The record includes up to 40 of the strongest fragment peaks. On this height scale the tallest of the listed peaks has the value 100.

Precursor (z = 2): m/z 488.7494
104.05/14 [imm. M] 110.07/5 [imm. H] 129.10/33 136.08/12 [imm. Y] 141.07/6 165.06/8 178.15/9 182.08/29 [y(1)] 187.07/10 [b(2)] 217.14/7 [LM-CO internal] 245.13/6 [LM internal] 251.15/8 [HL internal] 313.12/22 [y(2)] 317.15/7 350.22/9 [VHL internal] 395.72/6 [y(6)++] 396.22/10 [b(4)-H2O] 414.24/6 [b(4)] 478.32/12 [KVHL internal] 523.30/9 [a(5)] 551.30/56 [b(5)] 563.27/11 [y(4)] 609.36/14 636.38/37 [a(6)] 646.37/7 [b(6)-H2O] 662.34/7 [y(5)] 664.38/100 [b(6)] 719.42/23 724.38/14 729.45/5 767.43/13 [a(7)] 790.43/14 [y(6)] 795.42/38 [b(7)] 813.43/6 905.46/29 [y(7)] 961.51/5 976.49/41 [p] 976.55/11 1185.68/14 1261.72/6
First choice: ADKVHLMY (very strong)
Elemental formula: C44H69N11O12S
Theoretical neutral mass: 975.4848 Da
Precursor error: -0.6 ppm
Intensity explained: 76%
Bonds covered: 7 of 7
Protein: E3 ubiquitin/ISG15 ligase TRIM25 (TRIM25, Q14258)
Protein positions: 594-601
Neutral mass: 975.484 Da
Order taken from the database: none

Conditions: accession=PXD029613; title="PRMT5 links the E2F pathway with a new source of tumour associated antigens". Taxon: Homo sapiens. Peptides analyzed as is, no protease digest. Acquired on Orbitrap Fusion Lumos.